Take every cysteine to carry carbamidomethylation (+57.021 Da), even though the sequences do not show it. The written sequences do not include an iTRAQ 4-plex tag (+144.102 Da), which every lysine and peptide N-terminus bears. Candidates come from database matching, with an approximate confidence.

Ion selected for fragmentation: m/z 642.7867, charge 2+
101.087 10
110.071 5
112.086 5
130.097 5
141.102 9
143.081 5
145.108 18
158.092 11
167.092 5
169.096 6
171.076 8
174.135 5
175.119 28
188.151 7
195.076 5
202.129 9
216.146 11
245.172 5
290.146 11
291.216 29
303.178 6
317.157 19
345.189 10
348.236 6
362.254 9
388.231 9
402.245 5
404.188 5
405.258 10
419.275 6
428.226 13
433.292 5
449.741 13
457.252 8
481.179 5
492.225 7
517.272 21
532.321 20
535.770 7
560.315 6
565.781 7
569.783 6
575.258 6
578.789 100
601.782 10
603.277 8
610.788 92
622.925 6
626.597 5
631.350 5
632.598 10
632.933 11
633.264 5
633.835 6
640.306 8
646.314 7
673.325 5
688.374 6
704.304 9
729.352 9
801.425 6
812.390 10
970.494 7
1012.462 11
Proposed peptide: AEM[Oxidation]M[Oxidation]ELNDR
Confidence: almost certain, 99%
Modified residues: oxidation on M3 and oxidation on M4 | Formula: C47[13C]3H85N14[15N]O20S2 | Calculated monoisotopic mass: 1283.5608 Da | Precursor mass error: -1.5 ppm | Bond coverage: 8 of 8 | Protein match: Glial fibrillary acidic protein (GFAP, P14136) | Protein's organism: Homo sapiens | Measured neutral mass: 1283.559 Da
Assignments: 112.086 is Imm-R-NH3, 145.108 is whole tag, 158.092 is y1-NH3+, 175.119 is y1+, 188.151 is a1+, 216.146 is b1+, 290.146 is y2+, 345.189 is b2+, 404.188 is y3+, 428.226 is b3-CH4SO+, 492.225 is b3+, 517.272 is y4+, 575.258 is b4-CH4SO+, 610.788 is precursor-CH4SO++, 646.314 is y5+, 704.304 is b5-CH4SO+, 729.352 is y6-CH4SO+

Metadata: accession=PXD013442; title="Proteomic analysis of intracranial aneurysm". The sample derives from Homo sapiens. The sample was digested using trypsin. Instrument: LTQ Orbitrap; fragmentation: HCD.